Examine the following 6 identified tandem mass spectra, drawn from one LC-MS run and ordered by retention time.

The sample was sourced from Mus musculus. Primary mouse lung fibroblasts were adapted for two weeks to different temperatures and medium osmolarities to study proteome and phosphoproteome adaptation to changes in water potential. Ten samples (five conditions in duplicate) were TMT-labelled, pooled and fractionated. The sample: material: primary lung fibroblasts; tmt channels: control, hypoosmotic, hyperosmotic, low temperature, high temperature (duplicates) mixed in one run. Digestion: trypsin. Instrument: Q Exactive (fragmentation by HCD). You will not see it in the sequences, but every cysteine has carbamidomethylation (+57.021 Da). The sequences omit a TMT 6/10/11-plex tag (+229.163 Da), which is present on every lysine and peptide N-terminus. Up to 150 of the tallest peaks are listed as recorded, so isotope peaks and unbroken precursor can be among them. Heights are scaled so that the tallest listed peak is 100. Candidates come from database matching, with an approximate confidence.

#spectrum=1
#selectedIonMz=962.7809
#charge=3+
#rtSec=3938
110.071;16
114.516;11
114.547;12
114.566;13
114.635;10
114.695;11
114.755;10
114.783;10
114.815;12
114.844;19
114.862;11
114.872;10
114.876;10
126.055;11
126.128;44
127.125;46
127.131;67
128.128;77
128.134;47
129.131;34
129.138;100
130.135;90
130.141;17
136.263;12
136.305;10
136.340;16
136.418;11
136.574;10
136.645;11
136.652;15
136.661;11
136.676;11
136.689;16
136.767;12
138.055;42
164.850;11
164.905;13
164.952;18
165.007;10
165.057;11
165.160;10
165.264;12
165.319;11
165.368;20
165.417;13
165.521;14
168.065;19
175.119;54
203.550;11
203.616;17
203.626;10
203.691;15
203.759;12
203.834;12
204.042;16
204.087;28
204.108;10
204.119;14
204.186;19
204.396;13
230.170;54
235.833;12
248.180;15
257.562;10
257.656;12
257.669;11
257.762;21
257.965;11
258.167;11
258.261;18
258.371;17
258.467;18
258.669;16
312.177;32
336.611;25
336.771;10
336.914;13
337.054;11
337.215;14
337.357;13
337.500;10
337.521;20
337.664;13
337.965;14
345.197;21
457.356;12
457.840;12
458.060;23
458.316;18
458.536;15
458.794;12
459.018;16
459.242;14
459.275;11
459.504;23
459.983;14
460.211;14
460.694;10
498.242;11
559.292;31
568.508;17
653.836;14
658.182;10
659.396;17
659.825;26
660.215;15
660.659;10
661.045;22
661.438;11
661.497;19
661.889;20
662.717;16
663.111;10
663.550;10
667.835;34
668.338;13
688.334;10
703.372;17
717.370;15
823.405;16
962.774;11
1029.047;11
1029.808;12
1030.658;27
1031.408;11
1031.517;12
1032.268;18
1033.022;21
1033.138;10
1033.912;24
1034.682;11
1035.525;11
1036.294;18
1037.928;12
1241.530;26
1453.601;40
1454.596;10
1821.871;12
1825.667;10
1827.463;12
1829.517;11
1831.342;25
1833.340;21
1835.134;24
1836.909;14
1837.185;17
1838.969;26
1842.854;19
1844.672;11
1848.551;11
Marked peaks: 175.119 (y1 +R) | 312.177 (y2 +H) | 498.242 (y4 +GE) | 1241.530 (y10) | 1453.601 (y12 +PD) | 345.197 (b1 +D) | 559.292 (b3 +VD) | 688.334 (b4 +E) | 667.835 (b7^2+ +CKE) | 717.370 (b8^2+ +V) | 823.405 (b10^2+ +PD) | 962.774 (p^3+) | 110.071 (Imm-H) | 230.170 (tag ion) | 126.128 (reporter ion) | 127.125 (reporter ion) | 127.131 (reporter ion) | 128.128 (reporter ion) | 128.134 (reporter ion) | 129.131 (reporter ion) | 129.138 (reporter ion) | 130.135 (reporter ion) | 130.141 (reporter ion) | 668.338 (b7^2+ 13C) | 1454.596 (y12 13C)
Peptide call: DVDECKEVPDACFNHNGEHR, probability 90%
Modifications: only the fixed ones

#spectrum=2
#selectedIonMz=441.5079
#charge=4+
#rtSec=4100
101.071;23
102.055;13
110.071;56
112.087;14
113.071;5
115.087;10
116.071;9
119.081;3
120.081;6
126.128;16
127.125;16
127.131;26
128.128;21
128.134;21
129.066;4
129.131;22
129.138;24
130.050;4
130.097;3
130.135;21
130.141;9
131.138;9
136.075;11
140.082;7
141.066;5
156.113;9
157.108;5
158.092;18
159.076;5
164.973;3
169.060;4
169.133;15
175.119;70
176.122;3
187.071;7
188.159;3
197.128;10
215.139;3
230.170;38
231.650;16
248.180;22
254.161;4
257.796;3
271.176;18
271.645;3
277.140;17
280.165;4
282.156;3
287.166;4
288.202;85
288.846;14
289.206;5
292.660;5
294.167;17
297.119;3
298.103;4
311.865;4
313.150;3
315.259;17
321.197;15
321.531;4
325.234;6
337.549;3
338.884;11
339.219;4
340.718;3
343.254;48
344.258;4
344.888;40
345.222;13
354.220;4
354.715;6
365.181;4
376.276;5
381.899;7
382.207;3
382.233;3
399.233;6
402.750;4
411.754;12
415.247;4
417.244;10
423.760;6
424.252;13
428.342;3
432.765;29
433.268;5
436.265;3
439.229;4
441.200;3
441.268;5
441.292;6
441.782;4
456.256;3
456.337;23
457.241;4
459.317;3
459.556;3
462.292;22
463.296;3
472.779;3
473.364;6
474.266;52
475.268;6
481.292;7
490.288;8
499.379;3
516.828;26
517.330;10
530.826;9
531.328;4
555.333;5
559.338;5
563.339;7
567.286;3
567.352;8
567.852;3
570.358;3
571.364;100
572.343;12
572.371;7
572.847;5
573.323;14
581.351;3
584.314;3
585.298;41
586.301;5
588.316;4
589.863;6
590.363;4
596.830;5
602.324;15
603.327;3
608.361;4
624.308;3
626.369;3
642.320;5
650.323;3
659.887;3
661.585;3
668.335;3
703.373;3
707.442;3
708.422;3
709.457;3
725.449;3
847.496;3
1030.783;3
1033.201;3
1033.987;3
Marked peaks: 175.119 (y1 +R) | 288.202 (y2 +I) | 417.244 (y3 +E) | 474.266 (y4 +G) | 602.324 (y5 +Q) | 703.373 (y6 +T) | 596.830 (y10^2+) | 343.254 (b1 +L) | 456.337 (b2 +L) | 571.364 (b3 +D) | 708.422 (b4 +H) | 354.715 (b4^2+) | 432.765 (b5^2+ +R) | 288.846 (b5^3+) | 481.292 (b6^2+ +P) | 321.197 (b6^3+) | 530.826 (b7^2+ +V) | 354.220 (b7^3+) | 581.351 (b8^2+ +T) | 157.108 (y1-H2O) | 158.092 (y1-NH3) | 271.176 (y2-NH3) | 399.233 (y3-H2O) | 456.256 (y4-H2O) | 457.241 (y4-NH3) | 584.314 (y5-H2O) | 585.298 (y5-NH3) | 292.660 (y5-H2O^2+) | 588.316 (y10-NH3^2+) | 847.496 (b5-NH3) | 423.760 (b5-H2O^2+) | 424.252 (b5-NH3^2+) | 472.779 (b6-NH3^2+) | 572.343 (b8-H2O^2+) | 315.259 (a1) | 428.342 (a2) | 159.076 (internal GE-CO) | 169.060 (internal GE-H2O) | 169.133 (internal PV-CO) | 187.071 (internal GE) | 197.128 (internal PV) | 254.161 (internal RP) | 294.167 (internal HR) | 490.288 (internal HRPV) | 101.071 (Imm-Q) | 102.055 (Imm-E) | 110.071 (Imm-H) | 112.087 (Imm-R-NH3) | 230.170 (tag ion) | 126.128 (reporter ion) | 127.125 (reporter ion) | 127.131 (reporter ion) | 128.128 (reporter ion) | 128.134 (reporter ion) | 129.131 (reporter ion) | 129.138 (reporter ion) | 130.135 (reporter ion) | 130.141 (reporter ion) | 131.138 (reporter ion) | 176.122 (y1 13C) | 289.206 (y2 13C) | 321.531 (b6^3+ 13C) | 344.258 (b1 13C) | 433.268 (b5^2+ 13C) | 475.268 (y4 13C) | 531.328 (b7^2+ 13C) | 572.371 (b3 13C) | 572.847 (b8-H2O^2+ 13C) | 586.301 (y5-NH3 13C) | 603.327 (y5 13C)
Peptide call: LLDHRPVTQGEIR, probability 99%
Modifications: only the fixed ones

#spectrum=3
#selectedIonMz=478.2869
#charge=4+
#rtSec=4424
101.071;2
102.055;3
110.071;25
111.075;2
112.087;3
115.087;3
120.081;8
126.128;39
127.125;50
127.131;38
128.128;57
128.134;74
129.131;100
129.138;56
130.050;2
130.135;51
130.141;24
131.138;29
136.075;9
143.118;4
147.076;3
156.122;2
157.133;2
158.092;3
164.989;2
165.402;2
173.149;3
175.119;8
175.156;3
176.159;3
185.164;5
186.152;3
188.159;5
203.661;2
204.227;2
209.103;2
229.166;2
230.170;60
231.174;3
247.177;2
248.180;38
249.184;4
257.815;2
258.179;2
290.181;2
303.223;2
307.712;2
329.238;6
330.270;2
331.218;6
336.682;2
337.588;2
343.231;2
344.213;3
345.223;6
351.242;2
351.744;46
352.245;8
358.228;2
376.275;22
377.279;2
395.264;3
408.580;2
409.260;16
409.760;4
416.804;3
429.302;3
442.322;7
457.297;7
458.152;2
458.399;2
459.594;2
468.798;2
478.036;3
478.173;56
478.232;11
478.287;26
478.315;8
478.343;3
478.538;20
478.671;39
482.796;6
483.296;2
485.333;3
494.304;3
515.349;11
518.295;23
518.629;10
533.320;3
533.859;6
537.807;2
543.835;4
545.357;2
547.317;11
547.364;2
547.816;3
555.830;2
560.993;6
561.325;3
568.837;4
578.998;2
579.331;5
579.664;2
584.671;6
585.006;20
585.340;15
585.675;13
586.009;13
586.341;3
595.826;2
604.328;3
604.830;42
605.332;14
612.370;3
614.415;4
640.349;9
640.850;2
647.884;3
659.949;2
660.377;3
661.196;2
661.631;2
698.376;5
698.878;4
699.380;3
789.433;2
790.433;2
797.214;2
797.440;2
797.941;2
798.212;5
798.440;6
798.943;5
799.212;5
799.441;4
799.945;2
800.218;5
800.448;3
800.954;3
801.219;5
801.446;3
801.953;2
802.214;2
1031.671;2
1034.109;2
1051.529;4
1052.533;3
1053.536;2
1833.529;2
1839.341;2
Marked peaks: 376.275 (y1 +K) | 351.744 (y4^2+ +AVR) | 331.218 (b1 +T) | 409.260 (b3^2+ +KE) | 482.796 (b4^2+ +F) | 547.317 (b5^2+ +E) | 604.830 (b6^2+ +D) | 640.349 (b7^2+ +A) | 515.349 (y2-NH3) | 258.179 (y2-NH3^2+) | 614.415 (y3-NH3) | 307.712 (y3-NH3^2+) | 343.231 (y4-NH3^2+) | 595.826 (b6-H2O^2+) | 303.223 (a1) | 478.287 (p^4+) | 102.055 (Imm-E) | 112.087 (Imm-R-NH3) | 120.081 (Imm-F) | 230.170 (tag ion) | 126.128 (reporter ion) | 127.125 (reporter ion) | 127.131 (reporter ion) | 128.128 (reporter ion) | 128.134 (reporter ion) | 129.131 (reporter ion) | 129.138 (reporter ion) | 130.135 (reporter ion) | 130.141 (reporter ion) | 131.138 (reporter ion) | 231.174 (tag ion 13C) | 352.245 (y4^2+ 13C) | 377.279 (y1 13C) | 409.760 (b3^2+ 13C) | 478.538 (p^4+ 13C) | 483.296 (b4^2+ 13C) | 547.816 (b5^2+ 13C) | 605.332 (b6^2+ 13C) | 640.850 (b7^2+ 13C)
Peptide call: TKEFEDAVRK, probability 99%
Modifications: only the fixed ones

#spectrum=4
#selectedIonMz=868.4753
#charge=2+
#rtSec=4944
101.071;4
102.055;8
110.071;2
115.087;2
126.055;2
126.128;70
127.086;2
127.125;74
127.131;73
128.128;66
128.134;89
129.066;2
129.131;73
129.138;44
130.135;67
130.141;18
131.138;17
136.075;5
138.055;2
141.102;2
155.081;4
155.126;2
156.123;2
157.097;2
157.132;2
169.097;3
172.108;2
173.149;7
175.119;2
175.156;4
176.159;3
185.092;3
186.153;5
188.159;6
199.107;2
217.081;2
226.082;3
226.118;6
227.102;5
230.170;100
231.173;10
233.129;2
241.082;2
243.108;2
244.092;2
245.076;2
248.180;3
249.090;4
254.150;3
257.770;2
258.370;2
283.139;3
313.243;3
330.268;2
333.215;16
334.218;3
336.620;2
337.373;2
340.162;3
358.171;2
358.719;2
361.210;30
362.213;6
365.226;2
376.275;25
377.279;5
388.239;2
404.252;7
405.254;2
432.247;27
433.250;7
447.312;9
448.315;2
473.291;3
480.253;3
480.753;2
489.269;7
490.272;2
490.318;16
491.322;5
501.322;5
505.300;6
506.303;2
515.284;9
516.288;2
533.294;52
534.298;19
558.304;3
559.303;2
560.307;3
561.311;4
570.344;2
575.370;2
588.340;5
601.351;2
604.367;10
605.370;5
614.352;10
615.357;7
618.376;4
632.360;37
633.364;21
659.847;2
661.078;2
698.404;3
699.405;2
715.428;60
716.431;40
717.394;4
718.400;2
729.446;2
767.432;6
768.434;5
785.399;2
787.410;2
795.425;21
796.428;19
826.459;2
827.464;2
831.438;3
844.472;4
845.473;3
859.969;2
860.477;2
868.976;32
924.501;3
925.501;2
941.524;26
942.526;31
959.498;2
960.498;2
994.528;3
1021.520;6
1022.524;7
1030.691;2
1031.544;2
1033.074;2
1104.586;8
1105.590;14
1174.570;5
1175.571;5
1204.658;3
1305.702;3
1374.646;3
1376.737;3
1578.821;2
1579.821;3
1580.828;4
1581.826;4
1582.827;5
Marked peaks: 376.275 (y1 +K) | 490.318 (y2 +N) | 618.376 (y3 +Q) | 715.428 (y4 +P) | 844.472 (y5 +E) | 941.524 (y6 +P) | 1104.586 (y7 +Y) | 361.210 (b1 +M) | 432.247 (b2 +A) | 533.294 (b3 +T) | 632.360 (b4 +V) | 795.425 (b5 +Y) | 1021.520 (b7 +PE) | 473.291 (y2-NH3) | 601.351 (y3-NH3) | 698.404 (y4-NH3) | 826.459 (y5-H2O) | 924.501 (y6-NH3) | 515.284 (b3-H2O) | 614.352 (b4-H2O) | 333.215 (a1) | 404.252 (a2) | 505.300 (a3) | 604.367 (a4) | 767.432 (a5) | 859.969 (p-NH3^2+) | 199.107 (internal PE-CO) | 226.118 (internal PQ) | 227.102 (internal PE) | 243.108 (internal QN) | 340.162 (internal PQN) | 101.071 (Imm-Q) | 102.055 (Imm-E) | 136.075 (Imm-Y) | 230.170 (tag ion) | 126.128 (reporter ion) | 127.125 (reporter ion) | 127.131 (reporter ion) | 128.128 (reporter ion) | 128.134 (reporter ion) | 129.131 (reporter ion) | 129.138 (reporter ion) | 130.135 (reporter ion) | 130.141 (reporter ion) | 131.138 (reporter ion) | 231.173 (tag ion 13C) | 334.218 (a1 13C) | 362.213 (b1 13C) | 377.279 (y1 13C) | 405.254 (a2 13C) | 433.250 (b2 13C) | 491.322 (y2 13C) | 506.303 (a3 13C) | 516.288 (b3-H2O 13C) | 534.298 (b3 13C) | 605.370 (a4 13C) | 615.357 (b4-H2O 13C) | 633.364 (b4 13C) | 699.405 (y4-NH3 13C) | 716.431 (y4 13C) | 768.434 (a5 13C) | 796.428 (b5 13C) | 827.464 (y5-H2O 13C) | 845.473 (y5 13C) | 860.477 (p-NH3^2+ 13C) | 925.501 (y6-NH3 13C) | 942.526 (y6 13C) | 1022.524 (b7 13C)
Peptide call: MATVYPEPQNK, probability 99%
Modifications: only the fixed ones

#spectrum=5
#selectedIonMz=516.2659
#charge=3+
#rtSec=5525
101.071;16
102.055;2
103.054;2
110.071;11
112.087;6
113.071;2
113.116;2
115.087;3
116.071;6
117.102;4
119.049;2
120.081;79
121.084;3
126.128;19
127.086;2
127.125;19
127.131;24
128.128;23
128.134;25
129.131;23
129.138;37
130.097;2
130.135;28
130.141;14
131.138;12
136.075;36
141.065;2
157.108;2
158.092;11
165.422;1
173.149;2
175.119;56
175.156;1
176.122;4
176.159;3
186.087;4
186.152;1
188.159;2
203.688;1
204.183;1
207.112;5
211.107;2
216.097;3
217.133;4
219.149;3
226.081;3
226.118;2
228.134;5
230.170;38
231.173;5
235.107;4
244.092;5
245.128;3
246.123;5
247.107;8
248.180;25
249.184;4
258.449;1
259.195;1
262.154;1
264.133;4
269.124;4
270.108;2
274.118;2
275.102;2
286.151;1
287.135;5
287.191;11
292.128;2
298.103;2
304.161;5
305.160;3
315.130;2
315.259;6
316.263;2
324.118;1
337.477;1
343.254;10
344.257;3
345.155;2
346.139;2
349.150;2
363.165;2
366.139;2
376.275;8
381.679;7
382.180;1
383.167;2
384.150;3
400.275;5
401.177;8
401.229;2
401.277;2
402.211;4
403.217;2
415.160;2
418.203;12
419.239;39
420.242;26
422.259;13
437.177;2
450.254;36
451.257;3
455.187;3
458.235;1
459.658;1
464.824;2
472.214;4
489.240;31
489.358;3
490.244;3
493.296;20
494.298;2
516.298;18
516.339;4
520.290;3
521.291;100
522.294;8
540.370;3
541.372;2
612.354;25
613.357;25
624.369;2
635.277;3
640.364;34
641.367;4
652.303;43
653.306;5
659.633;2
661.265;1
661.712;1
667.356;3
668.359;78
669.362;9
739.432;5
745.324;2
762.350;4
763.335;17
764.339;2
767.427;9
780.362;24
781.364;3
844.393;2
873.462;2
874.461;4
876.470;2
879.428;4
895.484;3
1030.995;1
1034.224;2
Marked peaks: 175.119 (y1 +R) | 304.161 (y2 +E) | 418.203 (y3 +N) | 489.240 (y4 +A) | 652.303 (y5 +Y) | 780.362 (y6 +Q) | 879.428 (y7 +V) | 287.191 (b1 +G) | 450.254 (b2 +Y) | 521.291 (b3 +A) | 668.359 (b4 +F) | 767.427 (b5 +V) | 895.484 (b6 +Q) | 157.108 (y1-H2O) | 158.092 (y1-NH3) | 286.151 (y2-H2O) | 287.135 (y2-NH3) | 401.177 (y3-NH3) | 472.214 (y4-NH3) | 635.277 (y5-NH3) | 762.350 (y6-H2O) | 763.335 (y6-NH3) | 381.679 (y6-H2O^2+) | 259.195 (a1) | 422.259 (a2) | 493.296 (a3) | 640.364 (a4) | 739.432 (a5) | 186.087 (internal AN) | 207.112 (internal YA-CO) | 216.097 (internal NE-CO) | 226.081 (internal NE-H2O) | 228.134 (internal VQ) | 235.107 (internal YA) | 244.092 (internal NE) | 264.133 (internal QY-CO) | 292.128 (internal QY) | 315.130 (internal ANE) | 349.150 (internal YAN) | 363.165 (internal QYA) | 101.071 (Imm-Q) | 102.055 (Imm-E) | 112.087 (Imm-R-NH3) | 120.081 (Imm-F) | 136.075 (Imm-Y) | 230.170 (tag ion) | 126.128 (reporter ion) | 127.125 (reporter ion) | 127.131 (reporter ion) | 128.128 (reporter ion) | 128.134 (reporter ion) | 129.131 (reporter ion) | 129.138 (reporter ion) | 130.135 (reporter ion) | 130.141 (reporter ion) | 131.138 (reporter ion) | 121.084 (Imm-F 13C) | 176.122 (y1 13C) | 231.173 (tag ion 13C) | 382.180 (y6-H2O^2+ 13C) | 451.257 (b2 13C) | 490.244 (y4 13C) | 494.298 (a3 13C) | 522.294 (b3 13C) | 641.367 (a4 13C) | 653.306 (y5 13C) | 669.362 (b4 13C) | 764.339 (y6-NH3 13C) | 781.364 (y6 13C)
Peptide call: GYAFVQYANER, probability 99%
Modifications: only the fixed ones

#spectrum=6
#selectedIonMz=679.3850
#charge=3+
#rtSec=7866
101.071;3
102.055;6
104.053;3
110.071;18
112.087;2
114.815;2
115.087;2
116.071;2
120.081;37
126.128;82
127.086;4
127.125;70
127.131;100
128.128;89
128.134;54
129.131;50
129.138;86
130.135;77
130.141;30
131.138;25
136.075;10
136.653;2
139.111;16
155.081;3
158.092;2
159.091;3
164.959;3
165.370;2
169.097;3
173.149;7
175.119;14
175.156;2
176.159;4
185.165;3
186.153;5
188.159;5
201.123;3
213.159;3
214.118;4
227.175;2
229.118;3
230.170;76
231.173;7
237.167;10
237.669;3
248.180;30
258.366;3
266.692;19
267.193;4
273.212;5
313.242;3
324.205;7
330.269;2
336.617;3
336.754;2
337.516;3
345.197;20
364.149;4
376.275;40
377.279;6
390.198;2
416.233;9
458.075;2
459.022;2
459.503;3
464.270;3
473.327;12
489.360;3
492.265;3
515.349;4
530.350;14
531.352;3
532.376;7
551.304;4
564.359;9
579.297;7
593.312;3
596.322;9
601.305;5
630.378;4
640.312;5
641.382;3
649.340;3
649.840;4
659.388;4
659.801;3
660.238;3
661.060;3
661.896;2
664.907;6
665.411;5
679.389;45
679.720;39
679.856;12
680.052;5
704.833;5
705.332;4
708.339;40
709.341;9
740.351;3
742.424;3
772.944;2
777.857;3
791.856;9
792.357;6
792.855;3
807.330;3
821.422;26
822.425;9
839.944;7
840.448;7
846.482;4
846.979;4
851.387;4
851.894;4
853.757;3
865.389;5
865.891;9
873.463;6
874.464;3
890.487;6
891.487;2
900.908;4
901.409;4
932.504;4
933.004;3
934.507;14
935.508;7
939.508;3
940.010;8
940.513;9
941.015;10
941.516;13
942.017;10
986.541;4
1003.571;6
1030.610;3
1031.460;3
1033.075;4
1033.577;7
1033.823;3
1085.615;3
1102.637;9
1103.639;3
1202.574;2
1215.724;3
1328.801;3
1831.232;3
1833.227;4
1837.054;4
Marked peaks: 376.275 (y1 +K) | 532.376 (y2 +R) | 266.692 (y2^2+) | 324.205 (y3^2+ +D) | 890.487 (y5 +NE) | 1003.571 (y6 +I) | 1102.637 (y7 +V) | 1215.724 (y8 +I) | 1328.801 (y9 +L) | 664.907 (y9^2+) | 772.944 (y11^2+ +TD) | 846.482 (y12^2+ +F) | 345.197 (b1 +D) | 492.265 (b2 +F) | 593.312 (b3 +T) | 708.339 (b4 +D) | 821.422 (b5 +L) | 934.507 (b6 +I) | 1033.577 (b7 +V) | 515.349 (y2-NH3) | 630.378 (y3-NH3) | 873.463 (y5-NH3) | 986.541 (y6-NH3) | 1085.615 (y7-NH3) | 464.270 (a2) | 679.389 (p^3+) | 364.149 (internal FTD) | 102.055 (Imm-E) | 112.087 (Imm-R-NH3) | 120.081 (Imm-F) | 230.170 (tag ion) | 126.128 (reporter ion) | 127.125 (reporter ion) | 127.131 (reporter ion) | 128.128 (reporter ion) | 128.134 (reporter ion) | 129.131 (reporter ion) | 129.138 (reporter ion) | 130.135 (reporter ion) | 130.141 (reporter ion) | 131.138 (reporter ion) | 231.173 (tag ion 13C) | 267.193 (y2^2+ 13C) | 377.279 (y1 13C) | 665.411 (y9^2+ 13C) | 679.720 (p^3+ 13C) | 680.052 (p^3+ 13C2) | 709.341 (b4 13C) | 822.425 (b5 13C) | 846.979 (y12^2+ 13C) | 874.464 (y5-NH3 13C) | 891.487 (y5 13C) | 935.508 (b6 13C) | 1103.639 (y7 13C)
Peptide call: DFTDLIVINEDRK, probability 99%
Modifications: only the fixed ones